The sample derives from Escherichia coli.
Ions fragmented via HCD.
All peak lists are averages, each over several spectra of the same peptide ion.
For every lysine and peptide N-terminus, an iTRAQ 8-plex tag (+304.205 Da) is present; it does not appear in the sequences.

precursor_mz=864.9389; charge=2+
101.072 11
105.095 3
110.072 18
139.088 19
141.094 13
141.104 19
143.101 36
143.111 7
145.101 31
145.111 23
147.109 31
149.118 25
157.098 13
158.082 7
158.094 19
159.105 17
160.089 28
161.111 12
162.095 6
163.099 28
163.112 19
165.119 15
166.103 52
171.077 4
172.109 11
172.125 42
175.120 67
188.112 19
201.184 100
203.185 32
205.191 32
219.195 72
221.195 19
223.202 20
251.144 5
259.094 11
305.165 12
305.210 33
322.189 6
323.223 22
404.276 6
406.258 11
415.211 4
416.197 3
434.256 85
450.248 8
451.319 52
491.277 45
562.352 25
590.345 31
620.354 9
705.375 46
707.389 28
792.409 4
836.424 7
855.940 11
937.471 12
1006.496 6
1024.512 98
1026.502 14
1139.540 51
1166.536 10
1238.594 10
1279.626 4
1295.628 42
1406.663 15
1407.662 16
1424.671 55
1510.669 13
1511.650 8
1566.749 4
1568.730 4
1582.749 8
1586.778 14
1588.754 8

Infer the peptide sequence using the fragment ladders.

The precursor appears at m/z 864.9389 with charge 2+; its neutral mass is 1727.863 Da.

In the y series, reading runs from the C-terminus and begins at water plus a proton (19.018):
y1 175.120: +156.102 = R
y2 322.189: +147.069 = F
y3 450.248: +128.059 = Q
y5 620.354: +170.106 = a gap, perhaps A + V, or G + L/I
y6 707.389: +87.035 = S
y7 836.424: +129.035 = E
y8 937.471: +101.047 = T
y9 1024.512: +87.041 = S
y10 1139.540: +115.028 = possibly D
y11 1238.594: +99.054 = V
y12 1295.628: +57.034 = G
Interval from the last y ion to the full peptide (MH+): 433.24 = E with the terminal +304.21

b ions: N-terminus first, starting mass one proton (1.007):
b1 434.256: +433.249 = E with the terminal +304.21
b2 491.277: +57.021 = G
b3 590.345: +99.068 = V
b4 705.375: +115.030 = possibly D
b5 792.409: +87.034 = S
b 1166.536: +374.127 = a gap, not read here
b 1279.626: +113.090 = L/I
Going from the last b ion to the whole peptide (MH+ minus water): 431.23 = a gap, not read here

From b 1166.536, y 620.354 and the neutral mass: 57.01 = G

What the steps support is EGV[115.030 Da]STESGLQFR; they leave the rest open. L = Leu or Ile.

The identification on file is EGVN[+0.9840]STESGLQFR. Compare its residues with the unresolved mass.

- N[+0.9840]: calculated 115.027, observed 115.030
Its calculated mass is 1727.863 Da, and the precursor gives 1727.863.

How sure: near certain, 99%
Annotated peaks: 101.072 = Imm-Q, 158.094 = y1-NH3, 175.120 = y1, 305.165 = y2-NH3, 305.210 = whole tag, 322.189 = y2, 406.258 = a1, 434.256 = b1, 450.248 = y3, 491.277 = b2, 562.352 = a3, 590.345 = b3, 620.354 = y5, 705.375 = b4, 707.389 = y6, 792.409 = b5, 836.424 = y7, 855.940 = precursor-H2O++, 937.471 = y8, 1006.496 = y9-H2O, 1024.512 = y9, 1139.540 = y10, 1166.536 = b9, 1238.594 = y11, 1279.626 = b10, 1295.628 = y12